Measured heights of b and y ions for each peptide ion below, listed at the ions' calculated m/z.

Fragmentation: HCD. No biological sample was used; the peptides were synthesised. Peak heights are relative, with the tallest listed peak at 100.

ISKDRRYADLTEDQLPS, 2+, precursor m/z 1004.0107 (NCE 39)
201.123	4	b2
203.103	48	y2
316.187	2	y3
444.245	3	y4
495.778	3	b8^2
553.291	56	b9^2
600.346	2	b5
609.833	1	b10^2
660.357	2	b11^2
724.878	10	b12^2
782.392	100	y13^2
846.421	16	b14^2
902.963	3	b15^2
951.489	1	b16^2
990.548	1	b8
1105.575	3	b9
1563.776	1	y13

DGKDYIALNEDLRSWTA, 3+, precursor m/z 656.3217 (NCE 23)
191.103	92	y2
301.151	2	b3
346.666	3	b6^2
367.203	1	y6^2
377.182	6	y3
382.185	22	b7^2
416.178	3	b4
438.727	23	b8^2
464.214	5	y4
489.238	6	y8^2
495.748	21	b9^2
546.259	26	y9^2
560.269	31	b10^2
579.241	9	b5
602.801	15	y10^2
617.783	16	b11^2
620.315	29	y5
638.320	6	y11^2
674.325	6	b12^2
692.325	37	b6
694.862	2	y12^2
733.399	20	y6
752.376	39	b13^2
763.362	95	b7
795.892	37	b14^2
848.426	50	y7
876.446	41	b8
888.931	100	b15^2
939.455	36	b16^2
977.469	25	y8
990.489	7	b9
1091.512	32	y9
1204.596	2	y10
1234.559	3	b11

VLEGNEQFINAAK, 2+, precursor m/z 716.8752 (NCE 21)
147.113	14	y1
213.160	83	b2
218.150	19	y2
289.187	17	y3
342.202	33	b3
399.224	6	b4
403.230	53	y4
513.267	9	b5
516.314	23	y5
517.767	2	y9^2
546.278	4	y10^2
610.799	100	y11^2
642.309	12	b6
663.382	36	y6
667.341	43	y12^2
770.368	7	b7
791.441	39	y7
917.436	6	b8
920.484	21	y8
1030.520	11	b9
1034.526	19	y9
1091.548	75	y10
1144.563	5	b10
1215.600	8	b11
1220.591	76	y11
1286.638	5	b12
1333.675	3	y12

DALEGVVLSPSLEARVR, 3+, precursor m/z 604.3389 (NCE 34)
175.119	28	y1
187.071	43	b2
274.187	2	y2
300.155	32	b3
372.230	2	y6^2
429.198	5	b4
464.272	23	y8^2
486.219	4	b5
501.326	5	y4
507.788	36	y9^2
564.330	42	y10^2
585.288	4	b6
613.864	76	y11^2
630.368	2	y5
663.399	16	y12^2
684.356	2	b7
691.909	100	y13^2
756.431	58	y14^2
812.973	7	y15^2
927.537	7	y8
1014.569	5	y9
1127.653	2	y10

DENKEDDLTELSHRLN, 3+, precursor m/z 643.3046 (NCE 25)
133.061	33	y1
626.337	100	y5
721.350	67	y12^2
842.418	33	y14^2

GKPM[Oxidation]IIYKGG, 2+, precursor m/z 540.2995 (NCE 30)
133.061	4	y2
186.124	27	b2
261.156	9	y3
410.225	3	b7^2
424.219	7	y4
447.741	100	y8^2
474.273	2	b8^2
502.784	2	b9^2
511.789	3	y9^2
537.303	6	y5
543.296	3	b5
650.387	6	y6
656.380	6	b6
797.423	3	y7
819.443	11	b7
894.475	28	y8

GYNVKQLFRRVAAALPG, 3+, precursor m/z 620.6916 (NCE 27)
173.092	46	y2
335.135	1	b3
713.936	4	y13^2
763.470	3	y14^2
787.949	15	b14^2
820.491	7	y15^2
844.491	100	b15^2

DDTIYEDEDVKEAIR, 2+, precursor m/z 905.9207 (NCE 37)
175.119	26	y1
231.061	58	b2
288.203	6	y2
332.109	100	b3
359.240	29	y3
445.193	8	b4
480.261	3	y8^2
488.283	19	y4
537.775	5	y9^2
602.296	6	y10^2
608.256	1	b5
616.378	24	y5
683.828	9	y11^2
715.446	62	y6
740.370	1	y12^2
830.473	23	y7
959.516	40	y8
1074.543	52	y9
1203.585	54	y10
1366.649	82	y11
1479.733	6	y12